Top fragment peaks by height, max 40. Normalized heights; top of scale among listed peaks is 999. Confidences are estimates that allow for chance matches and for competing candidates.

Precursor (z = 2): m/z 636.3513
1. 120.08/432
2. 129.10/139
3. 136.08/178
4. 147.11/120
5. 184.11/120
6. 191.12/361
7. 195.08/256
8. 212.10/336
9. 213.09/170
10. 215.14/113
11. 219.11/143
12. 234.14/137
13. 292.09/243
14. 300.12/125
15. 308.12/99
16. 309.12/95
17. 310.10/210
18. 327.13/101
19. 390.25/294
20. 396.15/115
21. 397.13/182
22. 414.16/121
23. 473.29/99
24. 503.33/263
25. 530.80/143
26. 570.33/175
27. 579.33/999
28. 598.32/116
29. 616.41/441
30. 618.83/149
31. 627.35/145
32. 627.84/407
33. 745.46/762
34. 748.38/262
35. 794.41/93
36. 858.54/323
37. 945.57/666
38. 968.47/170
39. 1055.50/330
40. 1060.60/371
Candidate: NPDSLELIRSK
Reliability: 0.99
Formula: C54H94N16O19
Calculated mass: 1270.6881 Da
Mass error: -0.1 ppm
Protein match: Argininosuccinate lyase (ASL, P04424)
Species: Homo sapiens
Precursor neutral mass: 1270.688 Da
Order taken from the database: none
Annotated peaks: 579.33 = y10++; 745.46 = y6; 945.57 = y8; 616.41 = y5; 627.84 = p-NH3++; 1060.60 = y9; 212.10 = b2; 858.54 = y7; 390.25 = y3; 503.33 = y4; 195.08 = b2-NH3; 310.10 = b3-NH3; 397.13 = b4-NH3; 570.33 = y10-H2O++; 213.09 = internal-PD; 627.35 = p-H2O++; 530.80 = y9++; 129.10 = y1-H2O; 234.14 = y2; 300.12 = internal-PDS; 414.16 = b4; 184.11 = a2; 147.11 = y1; 396.15 = b4-H2O; 327.13 = b3; 473.29 = y8++; 309.12 = b3-H2O

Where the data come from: Species sampled: Homo sapiens. Experimental condition: method: Q Exactive, LC-MS/MS. The protein sample was treated with trypsin for digestion. The technique used to fragment the peptides was HCD.